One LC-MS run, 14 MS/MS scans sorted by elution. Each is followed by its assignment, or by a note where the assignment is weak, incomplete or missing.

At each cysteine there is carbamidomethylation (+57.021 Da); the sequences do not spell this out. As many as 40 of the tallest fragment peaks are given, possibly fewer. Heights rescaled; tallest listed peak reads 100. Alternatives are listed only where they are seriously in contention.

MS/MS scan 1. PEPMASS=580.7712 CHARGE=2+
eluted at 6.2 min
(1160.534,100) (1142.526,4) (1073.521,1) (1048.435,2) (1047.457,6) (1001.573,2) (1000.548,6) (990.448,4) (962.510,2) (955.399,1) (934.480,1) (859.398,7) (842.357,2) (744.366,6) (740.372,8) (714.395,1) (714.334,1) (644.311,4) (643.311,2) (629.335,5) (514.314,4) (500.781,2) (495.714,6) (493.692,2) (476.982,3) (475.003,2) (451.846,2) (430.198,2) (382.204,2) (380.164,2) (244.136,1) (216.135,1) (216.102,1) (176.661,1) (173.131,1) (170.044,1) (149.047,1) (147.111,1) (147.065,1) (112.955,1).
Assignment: LGMDDDNRPK
Reliability: confident, 99%
Measured neutral mass: 1159.528 Da; Order not fixed by the main ion series: N7-P9
Ion assignments: 147.111 = y1, 430.198 = y7++, 495.714 = y8++, 514.314 = y4, 629.335 = y5, 744.366 = y6, 842.357 = y7-NH3, 859.398 = y7, 990.448 = y8, 1047.457 = y9, 1160.534 = parent

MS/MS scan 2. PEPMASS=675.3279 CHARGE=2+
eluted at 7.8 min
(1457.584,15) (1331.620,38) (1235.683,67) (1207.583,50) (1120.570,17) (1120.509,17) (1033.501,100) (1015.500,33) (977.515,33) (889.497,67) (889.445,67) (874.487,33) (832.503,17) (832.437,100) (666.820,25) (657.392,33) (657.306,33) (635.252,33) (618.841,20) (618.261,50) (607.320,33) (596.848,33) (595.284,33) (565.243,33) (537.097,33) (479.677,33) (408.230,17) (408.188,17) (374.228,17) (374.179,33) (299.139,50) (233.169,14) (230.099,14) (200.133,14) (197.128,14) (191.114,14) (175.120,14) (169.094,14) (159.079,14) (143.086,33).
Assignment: AASSGSGPQTMTVR
Reliability: fairly confident, 90%
Measured neutral mass: 1348.641 Da; Order not fixed by the main ion series: G5-S6, P8-Q9, T10-V13
Ion assignments: 175.120 = y1, 299.139 = b4-H2O, 595.284 = y12-H2O++, 607.320 = y5, 666.820 = parent-NH3++, 832.437 = y7, 889.445 = y8, 1015.500 = y10-H2O, 1033.501 = y10, 1207.583 = y12

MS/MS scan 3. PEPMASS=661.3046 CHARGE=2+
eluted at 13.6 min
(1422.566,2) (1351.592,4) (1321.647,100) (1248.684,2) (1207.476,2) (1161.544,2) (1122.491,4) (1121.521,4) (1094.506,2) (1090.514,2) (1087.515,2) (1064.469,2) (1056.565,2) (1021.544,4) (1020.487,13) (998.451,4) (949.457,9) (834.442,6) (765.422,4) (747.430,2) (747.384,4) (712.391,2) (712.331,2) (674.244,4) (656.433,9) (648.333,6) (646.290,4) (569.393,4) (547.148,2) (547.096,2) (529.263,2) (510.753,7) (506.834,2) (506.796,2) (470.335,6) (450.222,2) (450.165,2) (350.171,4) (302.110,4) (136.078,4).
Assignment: DWADSVEDTKR
Reliability: fairly confident, 90%
Measured neutral mass: 1320.595 Da; Order not fixed by the main ion series: D1-W2, S5-V6, E7-R11
Ion assignments: 302.110 = b2, 510.753 = y9++, 648.333 = y5, 834.442 = y7, 949.457 = y8, 1020.487 = y9

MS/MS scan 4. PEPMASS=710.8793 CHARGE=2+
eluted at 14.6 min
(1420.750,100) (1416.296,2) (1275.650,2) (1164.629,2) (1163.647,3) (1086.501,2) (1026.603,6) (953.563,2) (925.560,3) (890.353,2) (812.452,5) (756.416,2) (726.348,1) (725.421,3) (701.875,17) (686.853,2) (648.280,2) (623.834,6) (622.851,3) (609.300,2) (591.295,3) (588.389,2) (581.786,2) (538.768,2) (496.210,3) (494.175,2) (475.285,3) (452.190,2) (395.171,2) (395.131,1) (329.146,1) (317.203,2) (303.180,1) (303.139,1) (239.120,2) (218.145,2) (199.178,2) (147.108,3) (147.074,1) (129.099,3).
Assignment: [+42.0106]-SGAHTISHLSAGLK
Reliability: fairly confident, 90%
Measured neutral mass: 1419.744 Da; Order not fixed by the main ion series: S1-A3, H8-L9, S10-K14
Ion assignments: 395.171 = b4, 475.285 = y5, 496.210 = b5, 591.295 = b6-H2O, 609.300 = b6, 701.875 = parent-H2O++, 725.421 = y7, 812.452 = y8, 925.560 = y9, 1026.603 = y10, 1163.647 = y11, 1420.750 = parent

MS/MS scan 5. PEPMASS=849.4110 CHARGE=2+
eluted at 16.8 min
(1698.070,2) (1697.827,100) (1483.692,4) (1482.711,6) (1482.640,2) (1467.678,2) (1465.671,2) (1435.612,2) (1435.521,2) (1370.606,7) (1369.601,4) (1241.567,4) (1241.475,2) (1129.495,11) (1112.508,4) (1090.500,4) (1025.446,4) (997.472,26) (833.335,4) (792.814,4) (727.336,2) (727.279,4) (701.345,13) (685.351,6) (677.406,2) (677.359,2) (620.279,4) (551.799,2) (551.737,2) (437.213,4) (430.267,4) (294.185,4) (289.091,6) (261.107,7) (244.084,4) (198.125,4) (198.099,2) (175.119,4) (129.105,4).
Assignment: SKLEQDPQSFTFDR
Reliability: fairly confident, 90%
Measured neutral mass: 1696.807 Da; Order not fixed by the main ion series: S1-L3, E4-Q5, P7-T11, F12-D13
Ion assignments: 175.119 = y1, 198.125 = b2-H2O, 437.213 = y3, 701.345 = b6, 997.472 = y8, 1112.508 = y9, 1369.601 = y11, 1465.671 = y12-NH3

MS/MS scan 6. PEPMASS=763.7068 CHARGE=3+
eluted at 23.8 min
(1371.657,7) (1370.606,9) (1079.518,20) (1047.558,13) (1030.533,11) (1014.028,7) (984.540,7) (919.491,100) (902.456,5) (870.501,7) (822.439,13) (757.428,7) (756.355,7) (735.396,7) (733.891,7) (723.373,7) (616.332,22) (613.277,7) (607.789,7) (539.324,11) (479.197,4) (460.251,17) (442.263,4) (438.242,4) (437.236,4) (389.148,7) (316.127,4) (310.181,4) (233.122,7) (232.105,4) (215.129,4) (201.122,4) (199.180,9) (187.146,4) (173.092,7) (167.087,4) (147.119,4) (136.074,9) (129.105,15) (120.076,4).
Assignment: SSKEAIFSNDYQPVDLANYK
Reliability: fairly confident, 90%
Measured neutral mass: 2288.099 Da; Order not fixed by the main ion series: S1-I6, F7-D10, D15-N18, Y19-K20
Ion assignments: 136.074 = imm. Y, 310.181 = y2, 460.251 = y8++, 613.277 = b11-NH3++, 616.332 = b6, 723.373 = y6, 822.439 = y7, 902.456 = y8-NH3, 919.491 = y8, 1030.533 = y9-NH3, 1047.558 = y9, 1079.518 = b10, 1370.606 = b12

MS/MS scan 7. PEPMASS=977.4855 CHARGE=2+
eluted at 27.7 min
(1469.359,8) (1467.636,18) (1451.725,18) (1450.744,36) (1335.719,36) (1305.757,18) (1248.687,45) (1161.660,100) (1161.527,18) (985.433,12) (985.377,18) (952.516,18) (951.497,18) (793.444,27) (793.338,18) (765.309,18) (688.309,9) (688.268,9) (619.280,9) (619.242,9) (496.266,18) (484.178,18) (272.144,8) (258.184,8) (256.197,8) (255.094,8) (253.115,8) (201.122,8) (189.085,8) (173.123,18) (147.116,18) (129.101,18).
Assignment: VTDTSDSSPLSALQLEYK
Reliability: fairly confident, 90%
Measured neutral mass: 1952.956 Da; Order not fixed by the main ion series: V1-T2, D3-S5, P9-A12, L13-K18
Ion assignments: 129.101 = y1-H2O, 201.122 = b2, 688.268 = b7-H2O, 793.444 = y6, 985.433 = b10-H2O, 1161.527 = b12, 1161.660 = y10, 1248.687 = y11, 1335.719 = y12, 1450.744 = y13

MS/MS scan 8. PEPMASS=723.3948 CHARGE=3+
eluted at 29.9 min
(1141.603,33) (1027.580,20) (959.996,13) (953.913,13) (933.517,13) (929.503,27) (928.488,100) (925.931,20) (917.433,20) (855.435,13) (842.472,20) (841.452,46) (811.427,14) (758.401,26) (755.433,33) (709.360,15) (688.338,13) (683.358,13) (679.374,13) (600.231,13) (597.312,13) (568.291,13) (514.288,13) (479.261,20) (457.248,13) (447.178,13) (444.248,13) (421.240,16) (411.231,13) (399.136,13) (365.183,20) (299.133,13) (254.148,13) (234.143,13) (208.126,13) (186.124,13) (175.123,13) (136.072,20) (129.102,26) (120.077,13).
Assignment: LGPYADVLVVNVSSPNTPGLR
Reliability: tentative, 60%
Other contenders: another sequence or form - tentative, 40%
Measured neutral mass: 2167.163 Da
Ion assignments: 299.133 = int SPN, 514.288 = y10++, 811.427 = b8-H2O, 841.452 = y8, 928.488 = y9, 1027.580 = b10, 1141.603 = b11

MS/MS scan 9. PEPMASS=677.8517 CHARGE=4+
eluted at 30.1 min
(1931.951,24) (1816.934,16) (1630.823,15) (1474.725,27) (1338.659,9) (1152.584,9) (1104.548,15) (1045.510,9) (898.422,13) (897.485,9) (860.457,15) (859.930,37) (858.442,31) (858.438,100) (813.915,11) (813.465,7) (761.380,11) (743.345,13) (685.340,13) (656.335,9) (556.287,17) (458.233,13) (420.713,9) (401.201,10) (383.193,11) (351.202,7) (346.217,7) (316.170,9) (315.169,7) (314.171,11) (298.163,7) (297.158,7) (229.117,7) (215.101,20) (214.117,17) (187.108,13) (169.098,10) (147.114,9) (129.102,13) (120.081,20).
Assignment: VNTVSPGYIKTEISDFVPPEMKEK
Reliability: fairly confident, 90%
Measured neutral mass: 2707.378 Da; Order not fixed by the main ion series: V1-N2, V4-S5, P6-V17, P19-E23
Ion assignments: 120.081 = imm. F, 129.102 = y1-H2O, 147.114 = y1, 214.117 = b2, 297.158 = b3-H2O, 315.169 = b3, 420.713 = y7-H2O++, 761.380 = y6, 858.438 = y7, 1104.548 = y19++

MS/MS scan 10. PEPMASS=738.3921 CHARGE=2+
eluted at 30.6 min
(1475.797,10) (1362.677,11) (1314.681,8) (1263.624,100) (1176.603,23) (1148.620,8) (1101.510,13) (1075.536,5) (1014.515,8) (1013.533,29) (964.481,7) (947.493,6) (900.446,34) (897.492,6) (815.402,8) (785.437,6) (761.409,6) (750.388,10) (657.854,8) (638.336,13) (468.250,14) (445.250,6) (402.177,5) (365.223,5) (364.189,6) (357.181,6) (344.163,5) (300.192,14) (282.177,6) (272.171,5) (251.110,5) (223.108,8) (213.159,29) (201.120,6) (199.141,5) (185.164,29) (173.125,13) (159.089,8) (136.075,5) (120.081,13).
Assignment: IVSYIDFAVSYAK
Reliability: confident, 99%
Measured neutral mass: 1474.770 Da; Order not fixed by the main ion series: D6-V9, S10-K13
Ion assignments: 120.081 = imm. F, 136.075 = imm. Y, 185.164 = a2, 201.120 = y2-NH3, 213.159 = b2, 282.177 = b3-H2O, 300.192 = b3, 364.189 = y3-NH3, 445.250 = b4-H2O, 468.250 = y4, 900.446 = y8, 1013.533 = y9, 1176.603 = y10, 1263.624 = y11, 1362.677 = y12

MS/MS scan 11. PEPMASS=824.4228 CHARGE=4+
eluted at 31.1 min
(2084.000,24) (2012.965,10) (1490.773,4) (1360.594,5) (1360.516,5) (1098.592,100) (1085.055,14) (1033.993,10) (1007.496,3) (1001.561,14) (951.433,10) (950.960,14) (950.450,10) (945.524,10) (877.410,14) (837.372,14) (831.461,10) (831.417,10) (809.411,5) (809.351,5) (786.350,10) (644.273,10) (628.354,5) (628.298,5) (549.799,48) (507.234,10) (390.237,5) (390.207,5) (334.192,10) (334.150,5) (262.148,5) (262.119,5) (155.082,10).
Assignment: FMKLDSDGSGTIDKQEFLAIPGISSNPLASR
Reliability: tentative, 60%
Other contenders: another sequence or form - tentative, 40%
Measured neutral mass: 3293.662 Da
Ion assignments: 155.082 = int PG, 262.148 = y2, 549.799 = y11++, 831.417 = y8, 837.372 = b7, 950.450 = b17++, 950.960 = b17++ M+1, 1033.993 = b19-NH3++, 1098.592 = y11, 2012.965 = b18, 2084.000 = b19

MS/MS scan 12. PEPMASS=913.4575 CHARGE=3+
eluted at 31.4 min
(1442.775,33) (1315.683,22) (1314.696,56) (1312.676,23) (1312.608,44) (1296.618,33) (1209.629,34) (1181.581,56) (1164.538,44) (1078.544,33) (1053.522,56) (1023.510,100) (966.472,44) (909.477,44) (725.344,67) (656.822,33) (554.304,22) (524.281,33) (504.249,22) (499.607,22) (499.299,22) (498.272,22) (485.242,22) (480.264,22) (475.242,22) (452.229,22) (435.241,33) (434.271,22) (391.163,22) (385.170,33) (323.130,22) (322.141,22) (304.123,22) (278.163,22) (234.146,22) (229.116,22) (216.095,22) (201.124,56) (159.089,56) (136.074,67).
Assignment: GTYLFSIHPQGIQSWGGAQFESISK
Reliability: fairly confident, 90%
Measured neutral mass: 2737.351 Da; Order not fixed by the main ion series: G1-Y3, L4-I12, S14-W15, A18-I23, S24-K25
Ion assignments: 136.074 = imm. Y, 159.089 = imm. W, 234.146 = y2, 322.141 = b3, 475.242 = y9-NH3++, 524.281 = int PQGIQ, 909.477 = y8, 966.472 = y9, 1023.510 = y10, 1296.618 = y12, 1314.696 = b12

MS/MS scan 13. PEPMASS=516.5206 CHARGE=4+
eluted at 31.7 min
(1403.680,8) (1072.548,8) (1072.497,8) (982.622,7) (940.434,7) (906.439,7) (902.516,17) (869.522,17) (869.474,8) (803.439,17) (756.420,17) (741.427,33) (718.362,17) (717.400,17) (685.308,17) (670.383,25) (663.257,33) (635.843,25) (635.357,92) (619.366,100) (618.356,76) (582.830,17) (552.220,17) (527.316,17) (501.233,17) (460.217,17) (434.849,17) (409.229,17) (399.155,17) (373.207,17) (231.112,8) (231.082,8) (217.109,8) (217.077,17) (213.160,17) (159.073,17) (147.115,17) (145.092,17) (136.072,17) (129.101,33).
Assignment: SATYEEISEAIKAAANGPLK
Reliability: fairly confident, 90%
Measured neutral mass: 2062.053 Da; Order not fixed by the main ion series: S1-A2, T3-E5, E6-I7, S8-E9, A14-L19
Ion assignments: 129.101 = y1-H2O, 136.072 = imm. Y, 147.115 = y1, 159.073 = b2, 527.316 = y11++, 552.220 = b5, 582.830 = y12-H2O++, 635.357 = y13++, 663.257 = b6-H2O, 670.383 = y7, 741.427 = y8, 756.420 = y15++, 869.522 = y9, 982.622 = y10

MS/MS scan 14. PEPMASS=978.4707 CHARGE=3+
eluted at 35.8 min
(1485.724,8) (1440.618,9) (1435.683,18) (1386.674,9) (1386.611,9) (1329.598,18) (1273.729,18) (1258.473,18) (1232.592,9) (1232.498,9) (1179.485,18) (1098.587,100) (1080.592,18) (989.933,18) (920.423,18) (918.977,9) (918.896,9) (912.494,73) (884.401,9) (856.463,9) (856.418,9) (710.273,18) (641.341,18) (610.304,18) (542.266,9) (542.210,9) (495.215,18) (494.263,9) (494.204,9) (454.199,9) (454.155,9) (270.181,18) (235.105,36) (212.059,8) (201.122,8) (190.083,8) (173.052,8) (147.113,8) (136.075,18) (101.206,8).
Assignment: YAVCTDPIDGSSNIDAGVSVGTIFGVYR
Reliability: fairly confident, 90%
Measured neutral mass: 2932.390 Da; Order not fixed by the main ion series: Y1-A2, V3-C4, T5-D6, P7-I8, D9-S11, S12-V18, S19-V20, G21-I23, G25-R28
Ion assignments: 136.075 = imm. Y, 235.105 = b2, 494.204 = b4, 494.263 = y4, 641.341 = y5, 710.273 = b6, 912.494 = y8, 920.423 = b8, 1080.592 = y10-H2O, 1098.587 = y10, 1179.485 = b11

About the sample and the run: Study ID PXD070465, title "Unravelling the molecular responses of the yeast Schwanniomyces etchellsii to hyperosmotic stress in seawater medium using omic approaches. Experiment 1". Sample conditions: organism: Schwanniomyces etchellsii; strain: CECT 11406; material: yeast cells. The proteins underwent trypsin digestion. For these measurements the instrument was TripleTOF 6600+.